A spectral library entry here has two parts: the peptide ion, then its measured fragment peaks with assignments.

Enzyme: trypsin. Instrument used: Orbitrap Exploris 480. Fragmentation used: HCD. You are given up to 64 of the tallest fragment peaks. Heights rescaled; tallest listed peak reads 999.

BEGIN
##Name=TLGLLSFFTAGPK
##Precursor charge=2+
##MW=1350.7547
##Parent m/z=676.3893
(101.072 52); (102.056 54); (120.082 83) = imm F; (129.103 80) = y_1-H2O; (143.119 145) = internal LG-CO; (171.114 72) = internal LG;
(187.145 999) = a_2; (215.141 343) = b_2; (223.221 48); (244.167 64) = y_2; (254.150 52) = b_3-H2O; (272.162 571) = b_3;
(301.190 158) = y_3; (305.171 49); (357.253 216) = a_4; (372.230 62) = y_4; (385.248 98) = b_4; (395.240 48);
(473.275 162) = y_5; (486.276 52); (561.489 47); (620.344 163) = y_6; (767.410 292) = y_7; (852.469 51);
(854.447 796) = y_8; (869.462 70); (967.530 630) = y_9; (1080.636 73); (1081.611 56); (1137.639 843) = y_11
END
Estimated confidence: confident, 99%

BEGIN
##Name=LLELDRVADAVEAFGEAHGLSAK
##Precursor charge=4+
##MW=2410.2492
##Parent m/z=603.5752
(102.056 256) = imm E; (120.081 406) = imm F; (129.103 81) = y_1-H2O; (130.087 74) = y_1-NH3; (147.114 72) = y_1; (173.093 51);
(187.073 59) = internal AD; (199.181 999) = a_2; (201.126 55) = y_2-NH3; (215.140 58); (218.151 78) = y_2; (227.176 373) = b_2;
(229.120 67) = internal LD; (305.184 94) = y_3; (306.681 59) = y_6++; (435.232 139) = y_9++; (435.726 207); (475.288 181) = y_5;
(485.260 109); (492.267 58); (508.763 333) = y_10++; (513.317 104); (544.284 253) = y_11++; (549.781 113);
(599.802 93) = y_12-H2O++; (600.302 121) = y_12-NH3++; (608.807 133) = y_12++; (612.345 238) = y_6; (613.341 84); (683.394 209) = y_7;
(684.384 120); (686.026 64) = y_20+++; (686.362 138) = y_20+++ isotope; (723.356 81); (729.035 314) = y_21+++; (730.051 112);
(741.401 88); (766.741 87) = y_22+++; (799.396 161); (812.430 137) = y_8; (851.462 54); (852.437 67) = y_9-NH3;
(869.454 702) = y_9; (870.442 609); (912.474 58); (969.503 265); (970.521 98); (983.522 105);
(984.513 60); (1011.013 50); (1016.528 323) = y_10; (1021.001 49); (1025.618 62); (1026.635 49);
(1082.590 57); (1083.576 56); (1087.563 239) = y_11; (1096.608 118) = b_10; (1098.564 157); (1099.546 67);
(1169.588 178); (1195.666 51) = b_11; (1211.615 59); (1216.599 168) = y_12
END
Estimated confidence: confident, 99%

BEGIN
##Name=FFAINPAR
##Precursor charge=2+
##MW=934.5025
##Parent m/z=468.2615
(110.072 18); (120.081 264) = imm F; (129.103 23); (136.076 26); (157.134 21); (175.120 50) = y_1;
(183.150 280); (183.171 13); (185.130 21); (185.166 390); (209.140 14); (211.145 175);
(213.161 125); (237.136 28); (242.151 12); (255.146 30); (257.162 12); (267.151 152) = a_2;
(272.174 70); (295.146 61) = b_2; (324.229 34); (326.184 21) = y_3-NH3; (343.213 39) = y_3; (362.231 745);
(366.182 35) = b_3; (375.235 25); (400.232 97); (440.228 10) = y_4-NH3; (452.290 44); (457.254 68) = y_4;
(513.317 588); (538.300 100); (566.309 37); (570.340 88) = y_5; (626.268 11); (626.401 377);
(637.371 56); (641.376 299) = y_6; (666.324 74); (706.429 17); (723.455 999); (737.403 17);
(751.392 30); (765.391 32); (788.445 56) = y_7
END
Estimated confidence: fairly confident, 95%
Other possibilities: FFAINAPR, doubtful, 5%